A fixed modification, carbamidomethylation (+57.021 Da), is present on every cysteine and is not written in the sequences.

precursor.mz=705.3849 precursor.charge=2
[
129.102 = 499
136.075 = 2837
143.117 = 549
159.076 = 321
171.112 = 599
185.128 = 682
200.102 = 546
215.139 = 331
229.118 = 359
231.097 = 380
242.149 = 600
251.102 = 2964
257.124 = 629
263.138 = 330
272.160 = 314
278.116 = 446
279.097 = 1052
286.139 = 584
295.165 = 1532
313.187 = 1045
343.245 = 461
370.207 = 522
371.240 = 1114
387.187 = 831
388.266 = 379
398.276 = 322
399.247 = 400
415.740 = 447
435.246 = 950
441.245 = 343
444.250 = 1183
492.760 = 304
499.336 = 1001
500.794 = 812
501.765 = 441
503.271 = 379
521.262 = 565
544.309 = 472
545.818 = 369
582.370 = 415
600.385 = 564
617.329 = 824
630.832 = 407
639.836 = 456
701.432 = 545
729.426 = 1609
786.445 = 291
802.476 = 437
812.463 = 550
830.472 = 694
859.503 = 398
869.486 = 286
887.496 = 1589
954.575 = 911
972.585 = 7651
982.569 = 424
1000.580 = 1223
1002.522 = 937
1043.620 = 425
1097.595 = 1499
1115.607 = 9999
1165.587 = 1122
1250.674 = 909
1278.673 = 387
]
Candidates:
* RTIKTETGIDYL [99%]
Elemental formula: C62H104N16O21 | Calculated monoisotopic mass: 1408.7562 Da | Intensity explained: 78% | Source protein: RRM domain-containing protein (sup-46, Q9XVS2) | Organism: Caenorhabditis elegans | Precursor neutral mass: 1408.755 Da | Residues the ladder does not order: R1-I3
Labelled peaks: {"y2": 295.165, "b3": 371.240, "b4": 499.336, "b5": 600.385, "b6": 729.426, "b7": 830.472, "b7^2+": 415.740, "b8": 887.496, "b8^2+": 444.250, "b9": 1000.580, "b9^2+": 500.794, "b10": 1115.607, "b11": 1278.673, "b11^2+": 639.836, "b5-H2O": 582.370, "b7-H2O": 812.463, "b8-H2O": 869.486, "b8-H2O^2+": 435.246, "b9-H2O": 982.569, "b10-H2O": 1097.595, "b11-H2O^2+": 630.832, "a3": 343.245, "a6": 701.432, "a7": 802.476, "a8": 859.503, "a9": 972.585, "a11": 1250.674, "GI-CO internal": 143.117, "TG internal": 159.076, "GI internal": 171.112, "TI internal": 215.139, "ID internal": 229.118, "TE internal": 231.097, "DY-CO internal": 251.102, "TGI internal": 272.160, "DY internal": 279.097, "GID internal": 286.139, "TGID internal": 387.187, "imm Y": 136.075}

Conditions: The material is from Caenorhabditis elegans. Experimental condition: strain: syp-4::ha(ie29); gfp::cosa-1(meIs8); genotype: HA-tagged SYP-4, GFP-tagged COSA-1; material: meiotic nuclei from germline; time: young adult (48 hours after L1); medium: peptone-enriched nematode growth medium with E. coli OP50; treatment: bait: anti-HA antibody (SYP-4::HA); extract: anti-HA immunoprecipitation, in-gel digestion. Protease used: chymotrypsin.